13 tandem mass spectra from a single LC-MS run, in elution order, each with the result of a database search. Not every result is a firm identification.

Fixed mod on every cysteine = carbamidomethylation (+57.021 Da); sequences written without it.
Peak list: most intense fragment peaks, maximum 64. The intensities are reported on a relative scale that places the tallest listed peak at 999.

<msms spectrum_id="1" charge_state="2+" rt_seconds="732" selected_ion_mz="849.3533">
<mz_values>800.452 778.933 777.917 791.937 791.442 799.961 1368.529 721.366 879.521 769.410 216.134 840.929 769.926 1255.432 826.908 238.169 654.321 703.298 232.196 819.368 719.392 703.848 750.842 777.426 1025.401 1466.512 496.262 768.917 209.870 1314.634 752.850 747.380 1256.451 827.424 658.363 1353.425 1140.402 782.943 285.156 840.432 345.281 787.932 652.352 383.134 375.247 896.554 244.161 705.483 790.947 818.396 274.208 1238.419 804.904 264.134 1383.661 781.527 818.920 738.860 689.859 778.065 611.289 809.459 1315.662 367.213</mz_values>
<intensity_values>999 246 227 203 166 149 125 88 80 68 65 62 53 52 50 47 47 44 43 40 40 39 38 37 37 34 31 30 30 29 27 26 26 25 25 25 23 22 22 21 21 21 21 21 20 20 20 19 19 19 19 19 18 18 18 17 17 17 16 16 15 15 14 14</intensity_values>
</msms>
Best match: VK[+4.0251]LDDDS[+79.9663]DDDEESK[+4.0251]
Chance of being right: 0.80
Identified fragments:
238.169 → y2
367.213 → y3
496.262 → y4
611.289 → y5
1238.419 → y10
1353.425 → y11
1466.512 → y12
232.196 → b2
345.281 → b3
1025.401 → y9-H3PO4
1140.402 → y10-H3PO4
1255.432 → y11-H3PO4
1368.529 → y12-H3PO4
750.842 → y13-H3PO4 2+

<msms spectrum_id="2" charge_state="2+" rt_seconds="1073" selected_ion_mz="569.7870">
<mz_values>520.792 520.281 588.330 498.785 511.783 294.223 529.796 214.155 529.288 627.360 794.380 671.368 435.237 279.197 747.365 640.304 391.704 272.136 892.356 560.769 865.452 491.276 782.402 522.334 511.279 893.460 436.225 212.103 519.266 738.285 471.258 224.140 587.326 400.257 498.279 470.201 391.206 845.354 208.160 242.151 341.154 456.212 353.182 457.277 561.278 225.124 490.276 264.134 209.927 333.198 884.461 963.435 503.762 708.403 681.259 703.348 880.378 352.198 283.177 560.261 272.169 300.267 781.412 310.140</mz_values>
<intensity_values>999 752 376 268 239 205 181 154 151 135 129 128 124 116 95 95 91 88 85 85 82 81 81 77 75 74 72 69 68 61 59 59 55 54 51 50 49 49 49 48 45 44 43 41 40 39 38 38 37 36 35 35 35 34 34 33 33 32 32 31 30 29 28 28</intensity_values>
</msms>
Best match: no reliable match

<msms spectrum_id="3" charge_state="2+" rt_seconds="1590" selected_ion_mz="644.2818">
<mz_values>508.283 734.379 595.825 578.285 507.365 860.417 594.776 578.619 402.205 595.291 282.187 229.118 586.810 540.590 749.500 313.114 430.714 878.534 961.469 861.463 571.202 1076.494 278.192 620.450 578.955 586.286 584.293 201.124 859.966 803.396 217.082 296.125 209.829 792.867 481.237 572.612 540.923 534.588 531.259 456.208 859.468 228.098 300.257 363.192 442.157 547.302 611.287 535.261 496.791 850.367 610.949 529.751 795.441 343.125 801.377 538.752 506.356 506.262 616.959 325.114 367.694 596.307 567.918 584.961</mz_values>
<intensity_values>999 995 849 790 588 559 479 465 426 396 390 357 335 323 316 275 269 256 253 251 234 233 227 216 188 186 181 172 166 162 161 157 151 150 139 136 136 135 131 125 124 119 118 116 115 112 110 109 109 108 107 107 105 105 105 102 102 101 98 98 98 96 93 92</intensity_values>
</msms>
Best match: LDTGS[+79.9663]PEPETR[+6.0201]
Chance of being right: 0.99
Chemical formula: C43[13C]6H81N14O24P
Explained intensity: 37%
Order taken from the database: L1-D2, T3-S5, P6-E7, P8-E9, T10-R11
Identified fragments:
282.187 → y2
508.283 → y4
734.379 → y6
367.694 → y6 2+
229.118 → b2
803.396 → y7-H3PO4
402.205 → y7-H3PO4 2+
860.417 → y8-H3PO4
430.714 → y8-H3PO4 2+
961.469 → y9-H3PO4
481.237 → y9-H3PO4 2+
1076.494 → y10-H3PO4
538.752 → y10-H3PO4 2+
456.208 → b5-H3PO4
201.124 → a2
595.291 → precursor-H3PO4 2+

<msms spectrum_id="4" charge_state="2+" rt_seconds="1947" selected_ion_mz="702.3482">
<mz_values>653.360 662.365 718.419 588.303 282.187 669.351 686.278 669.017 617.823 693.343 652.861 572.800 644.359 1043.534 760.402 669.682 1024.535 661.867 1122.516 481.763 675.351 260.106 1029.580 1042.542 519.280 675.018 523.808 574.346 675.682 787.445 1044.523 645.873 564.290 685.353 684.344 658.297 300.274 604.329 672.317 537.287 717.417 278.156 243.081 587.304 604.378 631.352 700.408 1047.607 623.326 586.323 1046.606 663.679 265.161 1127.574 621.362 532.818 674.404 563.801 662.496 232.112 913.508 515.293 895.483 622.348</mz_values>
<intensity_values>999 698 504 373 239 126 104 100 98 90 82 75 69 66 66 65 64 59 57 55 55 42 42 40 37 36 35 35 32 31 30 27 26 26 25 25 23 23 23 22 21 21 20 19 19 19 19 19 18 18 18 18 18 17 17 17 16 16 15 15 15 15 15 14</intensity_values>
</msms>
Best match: VCPR[+6.0201]S[+79.9663]PPLETR[+6.0201]
Chance of being right: 0.99
Chemical formula: C43[13C]12H95N18O20PS
Explained intensity: 56%
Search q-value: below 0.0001
Order taken from the database: V1-C2, P3-R4, P7-E9, T10-R11
Identified fragments:
282.187 → y2
621.362 → y5
718.419 → y6
572.800 → y9 2+
260.106 → b2
519.280 → b4
686.278 → b5
1122.516 → b9
265.161 → y2-NH3
700.408 → y6-H2O
787.445 → y7-H3PO4
1046.606 → y9-H3PO4
1127.574 → y9-NH3
523.808 → y9-H3PO4 2+
564.290 → y9-NH3 2+
588.303 → b5-H3PO4
685.353 → b6-H3PO4
895.483 → b8-H3PO4
1024.535 → b9-H3PO4
232.112 → a2
653.360 → precursor-H3PO4 2+
693.343 → precursor-H2O 2+
1047.607 → y9-H3PO4 13C

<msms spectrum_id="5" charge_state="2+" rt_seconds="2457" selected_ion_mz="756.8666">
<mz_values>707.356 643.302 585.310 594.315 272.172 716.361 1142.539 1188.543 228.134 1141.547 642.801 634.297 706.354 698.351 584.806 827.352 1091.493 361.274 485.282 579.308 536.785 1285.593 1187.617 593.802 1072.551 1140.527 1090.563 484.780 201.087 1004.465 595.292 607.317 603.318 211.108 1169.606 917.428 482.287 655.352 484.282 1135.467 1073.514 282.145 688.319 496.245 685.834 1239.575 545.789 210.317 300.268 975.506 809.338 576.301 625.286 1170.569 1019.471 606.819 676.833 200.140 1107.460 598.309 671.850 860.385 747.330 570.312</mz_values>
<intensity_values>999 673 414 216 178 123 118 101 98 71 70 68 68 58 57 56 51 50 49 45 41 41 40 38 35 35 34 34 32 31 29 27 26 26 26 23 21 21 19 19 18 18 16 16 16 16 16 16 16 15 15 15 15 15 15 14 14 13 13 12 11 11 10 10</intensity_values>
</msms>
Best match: INPPSSGGTSSS[+79.9663]PIK[+4.0251]
Chance of being right: 0.55
Alternative assignments: INPPSSGGTSS[+79.9663]SPIK[+4.0251] - 0.15; INPPSSGGTS[+79.9663]SSPIK[+4.0251] - 0.15; INPPSSGGT[+79.9663]SSSPIK[+4.0251] - 0.05
Identified fragments (first sequence):
361.274 → y3
917.428 → y9
1004.465 → y10
1091.493 → y11
1188.543 → y12
1285.593 → y13
643.302 → y13 2+
228.134 → b2
1090.563 → y12-H3PO4
545.789 → y12-H3PO4 2+
1187.617 → y13-H3PO4
594.315 → y13-H3PO4 2+
634.297 → y13-H2O 2+
211.108 → b2-NH3
200.140 → a2
282.145 → int. PPS

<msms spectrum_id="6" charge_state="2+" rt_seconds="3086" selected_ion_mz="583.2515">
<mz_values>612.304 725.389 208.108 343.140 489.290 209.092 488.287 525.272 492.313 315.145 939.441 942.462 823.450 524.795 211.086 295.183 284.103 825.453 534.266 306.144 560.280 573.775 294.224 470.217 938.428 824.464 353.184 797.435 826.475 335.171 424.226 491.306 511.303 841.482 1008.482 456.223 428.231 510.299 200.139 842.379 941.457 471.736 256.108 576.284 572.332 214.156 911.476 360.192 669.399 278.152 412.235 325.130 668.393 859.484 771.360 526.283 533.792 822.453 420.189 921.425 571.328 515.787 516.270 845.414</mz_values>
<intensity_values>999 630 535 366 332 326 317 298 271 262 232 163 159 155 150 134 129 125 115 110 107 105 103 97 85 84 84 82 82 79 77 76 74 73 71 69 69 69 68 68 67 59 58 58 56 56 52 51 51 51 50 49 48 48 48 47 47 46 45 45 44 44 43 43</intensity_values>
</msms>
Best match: S[+79.9663]SWLSTEGGR[+6.0201]
Chance of being right: 0.50
Alternative assignments: SS[+79.9663]WLSTEGGR[+6.0201] - 0.50
Identified fragments (first sequence):
295.183 → y3
424.226 → y4
525.272 → y5
612.304 → y6
725.389 → y7
911.476 → y8
278.152 → y3-NH3
343.140 → b3-H3PO4
456.223 → b4-H3PO4
534.266 → precursor-H3PO4 2+

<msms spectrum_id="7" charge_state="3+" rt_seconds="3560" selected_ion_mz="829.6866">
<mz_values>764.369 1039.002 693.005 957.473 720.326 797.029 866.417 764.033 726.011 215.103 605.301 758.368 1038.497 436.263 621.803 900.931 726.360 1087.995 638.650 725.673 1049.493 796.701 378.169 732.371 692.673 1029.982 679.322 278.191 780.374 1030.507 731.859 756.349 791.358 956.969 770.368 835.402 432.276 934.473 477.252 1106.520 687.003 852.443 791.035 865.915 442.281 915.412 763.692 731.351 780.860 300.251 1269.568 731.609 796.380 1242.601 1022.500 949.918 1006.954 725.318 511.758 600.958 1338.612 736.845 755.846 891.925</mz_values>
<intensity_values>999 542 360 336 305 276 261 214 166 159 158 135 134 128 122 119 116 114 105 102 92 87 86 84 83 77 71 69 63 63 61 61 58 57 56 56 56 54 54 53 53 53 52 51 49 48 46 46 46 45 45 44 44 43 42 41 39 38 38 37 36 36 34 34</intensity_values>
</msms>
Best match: DVYLS[+79.9663]PR[+6.0201]DDGYS[+79.9663]TK[+4.0251]DSYSSR[+6.0201]
Chance of being right: 0.90
Alternative assignments: DVYLS[+79.9663]PR[+6.0201]DDGYST[+79.9663]K[+4.0251]DSYSSR[+6.0201] - 0.05
Chemical formula: C86[13C]12H145[2H]4N27O44P2
Explained intensity: 30%
Order taken from the database: D1-V2, L4-S5, P6-S12, S16-R20
Identified fragments (first sequence):
605.301 → y5
720.326 → y6
852.443 → y7
477.252 → y8 2+
915.412 → y15 2+
215.103 → b2
378.169 → b3
1022.500 → y9-H3PO4
511.758 → y9-H3PO4 2+
1242.601 → y11-H3PO4
621.803 → y11-H3PO4 2+
679.322 → y12-H3PO4 2+
736.845 → y13-H3PO4 2+
866.417 → y15-H3PO4 2+
949.918 → y16-H3PO4 2+
1087.995 → y18-H3PO4 2+
934.473 → b8-H3PO4
1049.493 → b9-H3PO4
1106.520 → b10-H3PO4
1269.568 → b11-H3PO4
797.029 → precursor-H3PO4 3+

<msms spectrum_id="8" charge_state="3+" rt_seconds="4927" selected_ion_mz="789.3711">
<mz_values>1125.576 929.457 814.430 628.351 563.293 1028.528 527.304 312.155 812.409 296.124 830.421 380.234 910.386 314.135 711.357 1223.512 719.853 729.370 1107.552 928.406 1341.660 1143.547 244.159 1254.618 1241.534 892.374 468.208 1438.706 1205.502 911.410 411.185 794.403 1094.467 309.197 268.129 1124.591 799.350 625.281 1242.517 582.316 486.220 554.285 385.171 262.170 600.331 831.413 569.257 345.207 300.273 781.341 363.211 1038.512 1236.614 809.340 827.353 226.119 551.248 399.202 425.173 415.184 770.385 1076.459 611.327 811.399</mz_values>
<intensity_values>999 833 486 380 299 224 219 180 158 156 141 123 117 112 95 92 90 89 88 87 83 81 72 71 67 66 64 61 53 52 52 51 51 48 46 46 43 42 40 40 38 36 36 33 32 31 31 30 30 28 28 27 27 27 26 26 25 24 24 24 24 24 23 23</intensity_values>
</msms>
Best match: EK[+4.0251]T[+79.9663]PSAETPSEPVDWTFAQR[+6.0201]
Chance of being right: 0.85
Alternative assignments: EK[+4.0251]TPS[+79.9663]AETPSEPVDWTFAQR[+6.0201] - 0.10
Chemical formula: C94[13C]6H147[2H]4N26O38P
Explained intensity: 84%
Order taken from the database: E1-K2, T3-S5, A6-E7, Q19-R20
Identified fragments (first sequence):
309.197 → y2
380.234 → y3
527.304 → y4
628.351 → y5
814.430 → y6
929.457 → y7
1028.528 → y8
1125.576 → y9
563.293 → y9 2+
1254.618 → y10
1341.660 → y11
1438.706 → y12
719.853 → y12 2+
770.385 → y13 2+
262.170 → b2
314.135 → b5 2+
827.353 → b7
928.406 → b8
1241.534 → b11
363.211 → y3-NH3
611.327 → y5-NH3
399.202 → y6-NH3 2+
1107.552 → y9-H2O
554.285 → y9-H2O 2+
1236.614 → y10-H2O
244.159 → b2-H2O
345.207 → b3-H3PO4
425.173 → b3-H2O
600.331 → b6-H3PO4
729.370 → b7-H3PO4
809.340 → b7-H2O
830.421 → b8-H3PO4
910.386 → b8-H2O
1094.467 → b10-H2O
1143.547 → b11-H3PO4
1223.512 → b11-H2O
911.410 → b16-H2O 2+
415.184 → a3
799.350 → a7
312.155 → int. PVD
385.171 → int. PSAE
411.185 → int. PSEP
486.220 → int. PSAET
625.281 → int. PSEPVD

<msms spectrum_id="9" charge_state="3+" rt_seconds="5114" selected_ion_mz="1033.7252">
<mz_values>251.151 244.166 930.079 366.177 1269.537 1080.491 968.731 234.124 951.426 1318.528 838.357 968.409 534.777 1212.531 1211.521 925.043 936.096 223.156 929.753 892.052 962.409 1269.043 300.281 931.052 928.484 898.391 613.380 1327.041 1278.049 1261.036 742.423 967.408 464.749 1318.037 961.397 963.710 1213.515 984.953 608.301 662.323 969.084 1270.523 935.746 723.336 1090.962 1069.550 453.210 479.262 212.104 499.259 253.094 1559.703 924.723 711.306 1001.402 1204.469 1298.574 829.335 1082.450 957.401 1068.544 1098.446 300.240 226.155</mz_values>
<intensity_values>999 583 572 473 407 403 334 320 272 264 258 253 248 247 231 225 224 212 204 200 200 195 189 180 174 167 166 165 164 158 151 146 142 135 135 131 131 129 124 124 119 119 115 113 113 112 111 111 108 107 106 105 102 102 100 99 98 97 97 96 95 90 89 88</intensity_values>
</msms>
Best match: IHDLEDDLEMSS[+79.9663]DAS[+79.9663]DAS[+79.9663]GEEGGRVPK
Chance of being right: 0.75
Alternative assignments: IHDLEDDLEMS[+79.9663]SDAS[+79.9663]DAS[+79.9663]GEEGGRVPK - 0.20
Identified fragments (first sequence):
244.166 → y2
613.380 → y6
742.423 → y7
928.484 → y9
464.749 → y9 2+
251.151 → b2
366.177 → b3
479.262 → b4
608.301 → b5
723.336 → b6
838.357 → b7
1080.491 → b9
1211.521 → b10
1298.574 → b11
226.155 → y2-H2O
499.259 → y10-H3PO4 2+
1068.544 → y11-H3PO4
534.777 → y11-H3PO4 2+
711.306 → y14-H3PO4 2+
1318.528 → y24-H3PO4 2+
223.156 → a2
253.094 → int. HD
1069.550 → y11-H3PO4 13C
1212.531 → b10 13C

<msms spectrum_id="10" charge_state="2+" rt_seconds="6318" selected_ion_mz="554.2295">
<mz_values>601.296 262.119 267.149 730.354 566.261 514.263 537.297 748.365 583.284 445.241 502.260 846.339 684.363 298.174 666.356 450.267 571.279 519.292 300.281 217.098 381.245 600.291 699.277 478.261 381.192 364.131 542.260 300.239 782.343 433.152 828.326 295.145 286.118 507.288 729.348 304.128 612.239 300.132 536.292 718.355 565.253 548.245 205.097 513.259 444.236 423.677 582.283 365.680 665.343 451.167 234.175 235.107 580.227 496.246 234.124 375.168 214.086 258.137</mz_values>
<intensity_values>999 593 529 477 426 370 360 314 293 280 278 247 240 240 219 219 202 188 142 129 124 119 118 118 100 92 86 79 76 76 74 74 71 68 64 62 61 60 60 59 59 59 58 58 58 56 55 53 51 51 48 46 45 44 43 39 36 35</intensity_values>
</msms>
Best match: GGFFSS[+79.9663]FM[+15.9949]K[+4.0251]
Chance of being right: 0.98
Chemical formula: C48H63[2H]4N10O16PS
Explained intensity: 40%
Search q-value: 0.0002
Order taken from the database: G1-F3, M8-K9
Identified fragments:
298.174 → y2
445.241 → y3
612.239 → y4
699.277 → y5
846.339 → y6
423.677 → y6 2+
262.119 → b3
234.175 → y2-CH4SO
381.245 → y3-CH4SO
514.263 → y4-H3PO4
548.245 → y4-CH4SO
601.296 → y5-H3PO4
748.365 → y6-H3PO4
782.343 → y6-CH4SO
828.326 → y6-H2O
234.124 → a3

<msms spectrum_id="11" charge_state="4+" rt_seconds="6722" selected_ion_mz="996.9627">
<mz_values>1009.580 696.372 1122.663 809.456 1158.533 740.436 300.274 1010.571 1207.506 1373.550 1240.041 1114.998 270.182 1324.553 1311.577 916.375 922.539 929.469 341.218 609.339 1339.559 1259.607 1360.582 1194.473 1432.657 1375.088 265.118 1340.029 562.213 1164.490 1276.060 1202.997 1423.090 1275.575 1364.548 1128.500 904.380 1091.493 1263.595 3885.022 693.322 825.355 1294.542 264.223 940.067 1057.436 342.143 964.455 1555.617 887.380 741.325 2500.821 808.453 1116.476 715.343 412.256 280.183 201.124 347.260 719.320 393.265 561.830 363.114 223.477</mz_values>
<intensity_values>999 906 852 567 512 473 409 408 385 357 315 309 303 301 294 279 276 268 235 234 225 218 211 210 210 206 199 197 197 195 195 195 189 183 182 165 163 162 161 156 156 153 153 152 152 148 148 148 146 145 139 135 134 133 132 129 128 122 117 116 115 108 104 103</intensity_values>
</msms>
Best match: EYTEGLTEAK[+4.0251]EDDDGDHSS[+79.9663]LQSGQSVISLLSSEELK[+4.0251]
Chance of being right: 0.25
Alternative assignments: EYTEGLTEAK[+4.0251]EDDDGDHS[+79.9663]SLQSGQSVISLLSSEELK[+4.0251] - 0.25; EYT[+79.9663]EGLTEAK[+4.0251]EDDDGDHSSLQSGQSVISLLSSEELK[+4.0251] - 0.10; EYTEGLTEAK[+4.0251]EDDDGDHSSLQS[+79.9663]GQSVISLLSSEELK[+4.0251] - 0.10
Identified fragments (first sequence):
264.223 → y2
393.265 → y3
609.339 → y5
696.372 → y6
809.456 → y7
922.539 → y8
1009.580 → y9
1122.663 → y10
561.830 → y10 2+
1202.997 → b21 2+
562.213 → b5-H2O
1194.473 → b21-NH3 2+
1373.550 → b25-H2O 2+
1423.090 → b26-H2O 2+
265.118 → a2

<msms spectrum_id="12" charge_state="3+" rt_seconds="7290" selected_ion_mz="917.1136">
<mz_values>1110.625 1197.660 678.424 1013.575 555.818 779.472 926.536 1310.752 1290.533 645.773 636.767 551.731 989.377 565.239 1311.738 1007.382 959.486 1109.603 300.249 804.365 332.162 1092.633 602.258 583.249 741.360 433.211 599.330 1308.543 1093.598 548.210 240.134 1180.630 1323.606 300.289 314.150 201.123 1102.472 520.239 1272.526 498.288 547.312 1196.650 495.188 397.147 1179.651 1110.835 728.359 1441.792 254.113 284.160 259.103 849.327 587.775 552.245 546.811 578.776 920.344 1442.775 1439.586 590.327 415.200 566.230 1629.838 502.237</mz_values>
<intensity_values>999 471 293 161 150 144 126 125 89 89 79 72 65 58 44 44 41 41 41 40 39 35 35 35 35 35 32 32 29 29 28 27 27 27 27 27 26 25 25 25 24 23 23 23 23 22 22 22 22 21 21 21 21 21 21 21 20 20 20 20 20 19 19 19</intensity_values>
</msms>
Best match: GNSSS[+79.9663]PAPAASITSMLSPSFTPTSVIR[+6.0201]
Chance of being right: 0.70
Alternative assignments: GNSS[+79.9663]SPAPAASITSMLSPSFTPTSVIR[+6.0201] - 0.25
Identified fragments (first sequence):
678.424 → y6
779.472 → y7
926.536 → y8
1013.575 → y9
1110.625 → y10
555.818 → y10 2+
1197.660 → y11
599.330 → y11 2+
1310.752 → y12
1441.792 → y13
1629.838 → y15
259.103 → b3
849.327 → b9
920.344 → b10
1007.382 → b11
1308.543 → b14
1439.586 → b15
498.288 → y9-H2O 2+
1092.633 → y10-H2O
1093.598 → y10-NH3
546.811 → y10-H2O 2+
547.312 → y10-NH3 2+
1179.651 → y11-H2O
1180.630 → y11-NH3
590.327 → y11-H2O 2+
583.249 → b7-H3PO4
989.377 → b11-H2O
1102.472 → b12-H2O
1290.533 → b14-H2O
201.123 → int. SI
240.134 → int. APA
332.162 → int. SML
433.211 → int. ITSM

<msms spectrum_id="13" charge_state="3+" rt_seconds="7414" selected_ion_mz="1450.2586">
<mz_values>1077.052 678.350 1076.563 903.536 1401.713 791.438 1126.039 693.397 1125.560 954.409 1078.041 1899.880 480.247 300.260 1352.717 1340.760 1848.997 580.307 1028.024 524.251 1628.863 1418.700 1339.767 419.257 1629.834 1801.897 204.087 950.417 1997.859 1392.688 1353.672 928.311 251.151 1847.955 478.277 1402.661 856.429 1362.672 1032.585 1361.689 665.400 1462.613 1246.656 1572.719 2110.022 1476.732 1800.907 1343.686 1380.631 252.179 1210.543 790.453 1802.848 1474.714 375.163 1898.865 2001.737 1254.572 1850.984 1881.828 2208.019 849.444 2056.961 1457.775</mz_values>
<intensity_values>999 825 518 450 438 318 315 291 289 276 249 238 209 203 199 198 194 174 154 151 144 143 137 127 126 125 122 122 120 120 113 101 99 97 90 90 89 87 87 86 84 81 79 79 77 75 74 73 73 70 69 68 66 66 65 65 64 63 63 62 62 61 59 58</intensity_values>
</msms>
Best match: DCFPYNNYPDS[+79.9663]DDDTEAPPPYS[+79.9663]PIGDDVQLLPTPSDR[+6.0201]
Chance of being right: 0.55
Alternative assignments: DCFPYNNYPDSDDDT[+79.9663]EAPPPYS[+79.9663]PIGDDVQLLPTPSDR[+6.0201] - 0.25; DCFPY[+79.9663]NNYPDSDDDTEAPPPYS[+79.9663]PIGDDVQLLPTPSDR[+6.0201] - 0.05
Identified fragments (first sequence):
480.247 → y4
678.350 → y6
791.438 → y7
1032.585 → y9
1246.656 → y11
1361.689 → y12
1418.700 → y13
1628.863 → y15
1125.560 → y20 2+
1343.686 → y12-H2O
1401.713 → y13-NH3
849.444 → y16-H3PO4 2+
1028.024 → y19-H3PO4 2+
1076.563 → y20-H3PO4 2+
2001.737 → b17-H3PO4
375.163 → int. PYN

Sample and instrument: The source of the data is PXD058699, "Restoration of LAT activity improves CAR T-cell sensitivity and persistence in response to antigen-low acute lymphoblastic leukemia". Biological source: Homo sapiens. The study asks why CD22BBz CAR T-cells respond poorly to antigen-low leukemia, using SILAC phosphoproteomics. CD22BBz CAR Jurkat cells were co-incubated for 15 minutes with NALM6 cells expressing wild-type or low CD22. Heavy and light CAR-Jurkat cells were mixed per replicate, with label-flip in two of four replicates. Conditions of this sample: strain: Jurkat (CD22BBz CAR clone) co-incubated with NALM6; material: cells; time: 15 min co-incubation; extract: phosphopeptides (TiO2 and Fe-NTA enrichment); fraction: high pH fraction 5. The peptides come from proteins digested with trypsin. The measurements used Q Exactive HF-X as the mass spectrometer and HCD for fragmentation.